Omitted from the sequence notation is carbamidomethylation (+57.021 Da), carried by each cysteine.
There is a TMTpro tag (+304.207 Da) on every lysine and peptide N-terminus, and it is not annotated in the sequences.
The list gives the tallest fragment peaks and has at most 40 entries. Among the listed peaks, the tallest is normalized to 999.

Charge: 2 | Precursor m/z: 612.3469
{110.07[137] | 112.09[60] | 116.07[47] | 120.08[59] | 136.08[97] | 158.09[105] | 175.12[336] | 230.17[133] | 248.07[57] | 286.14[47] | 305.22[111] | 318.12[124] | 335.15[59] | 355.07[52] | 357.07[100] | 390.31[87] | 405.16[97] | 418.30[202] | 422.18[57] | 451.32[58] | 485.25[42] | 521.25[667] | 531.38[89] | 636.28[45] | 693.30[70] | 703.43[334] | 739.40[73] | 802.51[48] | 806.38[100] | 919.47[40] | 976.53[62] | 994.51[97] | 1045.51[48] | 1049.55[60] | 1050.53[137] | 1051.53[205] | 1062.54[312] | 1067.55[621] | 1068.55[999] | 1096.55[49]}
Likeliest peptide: LLGDVSCR
Conf.: 0.90
Alternatives: n/a
Mods: only the fixed ones
Chemical formula: C45[13C]7H91N13[15N]2O16S
Calculated monoisotopic mass: 1222.6664 Da
Error: +10.5 ppm
Explained intensity: 44%
Source protein: G-protein coupled receptor 37-like 1 (Gpr37l1, Q99JG2)
Residues: 197-204
Species: Mus musculus
Neutral mass: 1222.679 Da
Order not fixed by the main ion series: none
Explained peaks: y4+ (521.25) | y1+ (175.12) | b4+ (703.43) | b1+ (418.30) | y2-NH3+ (318.12) | tag ion (305.22) | y1-NH3+ (158.09) | y7+ (806.38) | y3-NH3+ (405.16) | b2+ (531.38) | a1+ (390.31) | y6+ (693.30) | imm(R-NH3) (112.09) | y2+ (335.15) | y3+ (422.18) | int SC (248.07) | b5+ (802.51) | int LGD (286.14) | y5+ (636.28)

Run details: The sample under study is from Mus musculus. Experimental condition: material: medial prefrontal cortex. Digestion was done with trypsin. The instrument in this experiment was Orbitrap Fusion Lumos.